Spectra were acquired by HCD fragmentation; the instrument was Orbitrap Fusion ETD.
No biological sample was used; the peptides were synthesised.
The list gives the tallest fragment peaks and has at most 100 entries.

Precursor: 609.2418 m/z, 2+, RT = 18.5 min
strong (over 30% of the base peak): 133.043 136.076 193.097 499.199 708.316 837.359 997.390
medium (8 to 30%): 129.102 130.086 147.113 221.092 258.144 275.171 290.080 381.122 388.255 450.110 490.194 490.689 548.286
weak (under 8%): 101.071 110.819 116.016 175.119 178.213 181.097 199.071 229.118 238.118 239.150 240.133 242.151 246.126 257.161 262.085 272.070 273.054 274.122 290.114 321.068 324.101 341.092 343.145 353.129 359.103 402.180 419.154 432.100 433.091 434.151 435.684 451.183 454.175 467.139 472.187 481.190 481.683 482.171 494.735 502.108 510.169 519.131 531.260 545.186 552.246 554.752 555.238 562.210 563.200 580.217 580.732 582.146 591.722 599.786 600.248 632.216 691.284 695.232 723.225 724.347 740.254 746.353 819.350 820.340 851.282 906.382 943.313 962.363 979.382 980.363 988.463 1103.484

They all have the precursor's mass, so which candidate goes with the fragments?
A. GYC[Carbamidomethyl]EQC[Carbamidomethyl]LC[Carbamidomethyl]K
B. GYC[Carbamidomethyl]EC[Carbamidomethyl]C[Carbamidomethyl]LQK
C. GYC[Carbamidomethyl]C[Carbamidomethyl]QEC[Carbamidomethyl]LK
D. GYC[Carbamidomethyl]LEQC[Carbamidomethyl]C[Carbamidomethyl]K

Best fit: B

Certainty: secure, 99%
Identified fragments: {"y1": 147.11, "y2": 275.17, "y3": 388.26, "y4": 548.29, "y5": 708.32, "y6": 837.36, "y7": 997.39, "y7++": 499.20, "y8++": 580.73, "b2": 221.09, "b3": 381.12, "b4": 510.17, "b7": 943.31, "y1-H2O": 129.10, "y1-NH3": 130.09, "y2-H2O": 257.16, "y2-NH3": 258.14, "y4-NH3": 531.26, "y5-NH3": 691.28, "y6-H2O": 819.35, "y6-NH3": 820.34, "y7-H2O": 979.38, "y7-NH3": 980.36, "y7-H2O++": 490.19, "y7-NH3++": 490.69, "a2": 193.10, "a3": 353.13, "a4": 482.17, "LQ internal": 242.15, "C[Carbamidomethyl]L-CO internal": 246.13, "C[Carbamidomethyl]E-CO internal": 262.09, "C[Carbamidomethyl]E-H2O internal": 272.07, "C[Carbamidomethyl]L internal": 274.12, "C[Carbamidomethyl]E internal": 290.08, "C[Carbamidomethyl]C[Carbamidomethyl] internal": 321.07, "YC[Carbamidomethyl] internal": 324.10, "C[Carbamidomethyl]LQ internal": 402.18, "C[Carbamidomethyl]EC[Carbamidomethyl]-H2O internal": 432.10, "C[Carbamidomethyl]C[Carbamidomethyl]L internal": 434.15, "C[Carbamidomethyl]EC[Carbamidomethyl] internal": 450.11, "C[Carbamidomethyl]C[Carbamidomethyl]LQ internal": 562.21, "EC[Carbamidomethyl]C[Carbamidomethyl]L internal": 563.20, "imm Q": 101.07, "imm C(cam)": 133.04, "imm Y": 136.08}